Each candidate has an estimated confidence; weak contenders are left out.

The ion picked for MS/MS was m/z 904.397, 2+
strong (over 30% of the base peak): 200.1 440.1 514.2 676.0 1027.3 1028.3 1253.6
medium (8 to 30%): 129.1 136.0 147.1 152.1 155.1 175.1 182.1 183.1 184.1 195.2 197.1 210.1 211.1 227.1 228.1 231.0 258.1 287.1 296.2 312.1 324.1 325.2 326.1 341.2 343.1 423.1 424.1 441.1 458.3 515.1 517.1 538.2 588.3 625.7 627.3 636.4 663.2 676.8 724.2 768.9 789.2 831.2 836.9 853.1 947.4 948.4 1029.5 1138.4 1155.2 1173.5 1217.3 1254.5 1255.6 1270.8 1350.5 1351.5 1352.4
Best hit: QVDDPPEPVY(+79.97)ANVER (almost certain, 99%)
Mods: phosphorylation on Y10; Formula: C75H115N20O30P; Theoretical neutral mass: 1806.7826 Da; Matched intensity: 51%; Protein match: Rho GTPase-activating protein 27 (Arhgap27, A2AB59); Location: 218-232; Protein's organism: Mus musculus; Observed mass: 1806.779 Da; Residues the ladder does not order: Q1-D3, P6-E7, P8-V9, N12-E14
Fragment ions: 175.1 -> y1, 200.1 -> a2, 210.1 -> b2-H2O, 211.1 -> b2-NH3, 287.1 -> y2-NH3, 326.1 -> b3-NH3, 343.1 -> b3, 440.1 -> b4-H2O, 458.3 -> b4, 514.2 -> y8^2, 517.1 -> y4, 538.2 -> b5-NH3, 588.3 -> y5, 627.3 -> y10^2, 676.0 -> y11^2, 831.2 -> y6, 1027.3 -> y8, 1028.3 -> y8+i, 1138.4 -> y9-H2O, 1253.6 -> y10, 1254.5 -> y10+i, 1350.5 -> y11, 1351.5 -> y11+i

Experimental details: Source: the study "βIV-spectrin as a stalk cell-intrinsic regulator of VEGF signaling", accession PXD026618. The sample was obtained from Mus musculus. Recorded for this sample: material: endothelial cells; extract: phosphopeptide enrichment, TiO2. The instrument was Orbitrap Fusion Lumos. Fragment masses are of low resolution, good to about 0.5 m/z.